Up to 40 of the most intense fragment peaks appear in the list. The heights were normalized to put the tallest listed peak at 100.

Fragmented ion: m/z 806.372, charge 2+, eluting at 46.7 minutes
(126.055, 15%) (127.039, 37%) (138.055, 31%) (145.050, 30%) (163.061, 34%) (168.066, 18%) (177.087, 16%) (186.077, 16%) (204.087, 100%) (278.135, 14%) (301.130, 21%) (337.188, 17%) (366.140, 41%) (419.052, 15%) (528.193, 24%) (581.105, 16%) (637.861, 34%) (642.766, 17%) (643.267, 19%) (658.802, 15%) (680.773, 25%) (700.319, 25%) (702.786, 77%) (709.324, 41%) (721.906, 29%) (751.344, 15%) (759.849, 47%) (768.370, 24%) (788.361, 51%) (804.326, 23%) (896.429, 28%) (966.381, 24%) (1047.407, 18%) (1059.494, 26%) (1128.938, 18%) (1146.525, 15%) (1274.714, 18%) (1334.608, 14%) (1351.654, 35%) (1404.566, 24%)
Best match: HYPEAGIQYSSTTTG
Chance of being right: 99%
Other contenders: none found
Modifications: none; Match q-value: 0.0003; Cleavage: one end was not made by the enzyme; Stretches of unproven order: H1-Y2, P3-I7, S11-T12, T14-G15
Identified fragments: y2 = 177.087, y3 = 278.135, b2 = 301.130, b12-H2O++ = 658.802, b13-H2O++ = 709.324, b14-H2O++ = 759.849, b7 = 768.370, b8 = 896.429, b9 = 1059.494, b10 = 1146.525, b12 = 1334.608

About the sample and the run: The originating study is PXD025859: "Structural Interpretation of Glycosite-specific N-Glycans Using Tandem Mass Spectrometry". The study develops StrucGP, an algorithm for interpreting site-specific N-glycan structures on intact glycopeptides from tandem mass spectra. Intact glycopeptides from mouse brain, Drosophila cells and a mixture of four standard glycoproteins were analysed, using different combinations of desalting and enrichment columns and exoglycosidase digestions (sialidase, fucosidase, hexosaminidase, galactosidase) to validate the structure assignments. Recorded for this sample: organism: Mus musculus; material: brain; treatment: sialidase. Proteolysis: trypsin. Fragmentation: HCD; instrument: Orbitrap Fusion Lumos.